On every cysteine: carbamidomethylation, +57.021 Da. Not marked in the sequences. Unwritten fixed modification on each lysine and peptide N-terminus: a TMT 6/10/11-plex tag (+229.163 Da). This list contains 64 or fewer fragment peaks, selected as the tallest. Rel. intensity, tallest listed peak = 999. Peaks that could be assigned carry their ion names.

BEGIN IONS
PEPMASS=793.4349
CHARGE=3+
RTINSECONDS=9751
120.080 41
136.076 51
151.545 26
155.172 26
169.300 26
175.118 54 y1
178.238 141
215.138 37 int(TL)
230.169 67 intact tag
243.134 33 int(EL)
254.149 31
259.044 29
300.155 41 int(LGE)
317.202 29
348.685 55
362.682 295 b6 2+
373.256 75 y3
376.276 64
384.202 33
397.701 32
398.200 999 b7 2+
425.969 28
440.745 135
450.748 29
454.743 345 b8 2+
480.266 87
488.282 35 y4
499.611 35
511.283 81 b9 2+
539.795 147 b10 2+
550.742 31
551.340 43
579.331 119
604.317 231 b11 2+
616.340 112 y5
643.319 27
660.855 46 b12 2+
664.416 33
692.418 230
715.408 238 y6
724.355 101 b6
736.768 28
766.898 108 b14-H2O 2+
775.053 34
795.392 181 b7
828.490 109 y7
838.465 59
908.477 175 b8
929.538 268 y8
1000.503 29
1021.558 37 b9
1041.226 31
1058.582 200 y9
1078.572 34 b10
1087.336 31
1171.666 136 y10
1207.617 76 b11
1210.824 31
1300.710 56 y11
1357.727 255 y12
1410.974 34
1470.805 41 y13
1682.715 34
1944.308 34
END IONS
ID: GHGGGEALLGELETLVQDVVR - 99%
Modifications: only the fixed ones
Formula: C100[13C]4H173N28[15N]O34
Calculated monoisotopic mass: 2377.2804 Da
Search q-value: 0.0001
Protein match: Fatty acid desaturase domain-containing protein (FADS6, A0ABI8AL84)
Protein positions: 10-30
Observed mass: 2377.283 Da
Order not shown by the fragments: G1-E6

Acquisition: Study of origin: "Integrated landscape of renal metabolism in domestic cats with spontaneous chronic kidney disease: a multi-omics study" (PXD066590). Species sampled: Felis catus. Sample conditions: material: kidney medulla. Peptides were generated by digestion with trypsin. Data acquired on Orbitrap Fusion Lumos.